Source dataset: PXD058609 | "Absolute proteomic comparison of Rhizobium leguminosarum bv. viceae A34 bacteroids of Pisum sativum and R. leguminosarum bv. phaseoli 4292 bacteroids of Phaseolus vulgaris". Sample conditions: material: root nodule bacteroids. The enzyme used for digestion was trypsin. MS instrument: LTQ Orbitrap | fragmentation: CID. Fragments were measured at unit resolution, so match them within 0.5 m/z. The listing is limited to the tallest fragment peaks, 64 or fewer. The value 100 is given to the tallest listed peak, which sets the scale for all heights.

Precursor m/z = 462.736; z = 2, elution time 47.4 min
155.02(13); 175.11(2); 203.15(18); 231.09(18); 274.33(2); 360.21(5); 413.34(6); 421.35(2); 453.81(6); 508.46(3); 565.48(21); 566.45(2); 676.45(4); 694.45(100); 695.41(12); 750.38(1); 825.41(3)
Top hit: VMEGSFVR
Confidence in the match: 0.99
Mods: none
Backbone bonds with an ion: 7 of 7
Measured neutral mass: 923.457 Da
Order not fixed by the main ion series: none
Peak identities:
- 175.11: y1+
- 203.15: a2+
- 231.09: b2+
- 274.33: y2+
- 360.21: b3+
- 413.34: y7++
- 421.35: y3+
- 453.81: precursor-H2O++
- 508.46: y4+
- 565.48: y5+
- 566.45: y5+ isotope
- 676.45: y6-H2O+
- 694.45: y6+
- 695.41: y6+ isotope
- 750.38: b7+
- 825.41: y7+